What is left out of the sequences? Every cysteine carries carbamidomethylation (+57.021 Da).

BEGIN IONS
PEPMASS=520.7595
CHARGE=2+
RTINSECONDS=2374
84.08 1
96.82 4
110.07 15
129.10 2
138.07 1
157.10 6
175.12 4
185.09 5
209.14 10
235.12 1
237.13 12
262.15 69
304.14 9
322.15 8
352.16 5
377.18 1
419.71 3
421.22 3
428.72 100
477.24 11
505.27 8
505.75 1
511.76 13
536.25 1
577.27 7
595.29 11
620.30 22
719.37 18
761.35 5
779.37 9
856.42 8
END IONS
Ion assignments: y(7)++ (428.72), y(2) (262.15), y(5) (620.30), y(6) (719.37), Imm-H (110.07), precursor-H2O++ (511.76), HV internal (237.13), y(8)++ (477.24), HV-CO internal (209.14), b(3)-H2O (304.14), b(7) (779.37), b(3) (322.15), y(7) (856.42), y(4) (505.27), a(2) (157.10), b(7)-H2O (761.35), b(2) (185.09), HVD internal (352.16), y(1) (175.12), y(7)-H2O++ (419.71), b(4) (421.22), b(5) (536.25), PH internal (235.12), Imm-K-NH3 (84.08), y(3) (377.18)
Leading candidate: SPHVDKDSR
Reliability: firm, 99%
Monoisotopic mass: 1039.5047 Da; Bonds covered: 8 of 8; Precursor neutral mass: 1039.504 Da; Residues the ladder does not order: none

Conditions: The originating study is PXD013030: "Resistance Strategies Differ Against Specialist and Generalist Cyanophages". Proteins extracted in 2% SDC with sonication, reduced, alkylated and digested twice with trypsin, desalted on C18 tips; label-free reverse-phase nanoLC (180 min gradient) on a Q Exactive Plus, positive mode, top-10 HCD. Sample conditions: organism: Synechococcus; treatment: cyanophage infection. Enzyme used for proteolysis: trypsin. Fragmentation: HCD.